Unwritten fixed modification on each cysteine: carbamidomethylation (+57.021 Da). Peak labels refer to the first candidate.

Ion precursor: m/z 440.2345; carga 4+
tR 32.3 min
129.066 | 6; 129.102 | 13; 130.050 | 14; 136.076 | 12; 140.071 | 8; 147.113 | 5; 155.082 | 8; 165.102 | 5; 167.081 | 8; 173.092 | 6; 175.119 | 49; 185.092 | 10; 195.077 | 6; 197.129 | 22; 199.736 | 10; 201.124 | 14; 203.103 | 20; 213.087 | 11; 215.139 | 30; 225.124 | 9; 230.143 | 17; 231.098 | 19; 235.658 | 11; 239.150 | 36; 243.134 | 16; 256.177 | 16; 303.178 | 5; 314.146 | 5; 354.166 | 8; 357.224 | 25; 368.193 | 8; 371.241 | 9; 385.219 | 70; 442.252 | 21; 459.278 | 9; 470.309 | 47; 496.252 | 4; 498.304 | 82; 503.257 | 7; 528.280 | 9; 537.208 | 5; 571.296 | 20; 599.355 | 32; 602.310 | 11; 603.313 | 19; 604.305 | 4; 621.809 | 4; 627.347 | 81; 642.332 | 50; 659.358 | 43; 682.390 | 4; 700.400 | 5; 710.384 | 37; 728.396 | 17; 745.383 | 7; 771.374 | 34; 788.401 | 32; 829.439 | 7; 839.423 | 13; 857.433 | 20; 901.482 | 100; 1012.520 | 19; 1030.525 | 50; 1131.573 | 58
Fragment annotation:
901.482 → y7
498.304 → b4
627.347 → b5
385.219 → b3
1131.573 → y9
642.332 → y5-NH3
1030.525 → y8
175.119 → y1
470.309 → a4
659.358 → y5
710.384 → b6-H2O
239.150 → b2-NH3
771.374 → y6-NH3
599.355 → a5
788.401 → y6
215.139 → internal EL-CO
357.224 → a3
442.252 → y3-NH3
571.296 → y4-NH3
203.103 → internal ET-CO
857.433 → b7
231.098 → internal ET
1012.520 → y8-H2O
728.396 → b6
230.143 → y3^2
243.134 → internal EL
256.177 → b2
839.423 → b7-H2O
213.087 → internal ET-H2O
528.280 → internal RELE
225.124 → internal EL-H2O
459.278 → y3
368.193 → b3-NH3
829.439 → a7
700.400 → a6
621.809 → y10-H2O^2
Sequence: VRELETELEAEQRR
Assignment confidence: near certain
PTMs: none
Elemental formula: C72H124N24O27
Monoisotopic mass: 1756.9068 Da
Error: +1.2 ppm
Intensity explained: 82%
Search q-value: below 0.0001
Residues the ladder does not order: V1-R2, A10-E11, Q12-R13

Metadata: The sample is from Schistosoma mansoni. Sample details: material: esophageal fragment; time: adult, 45 days after mouse infection. Digestion protease: trypsin.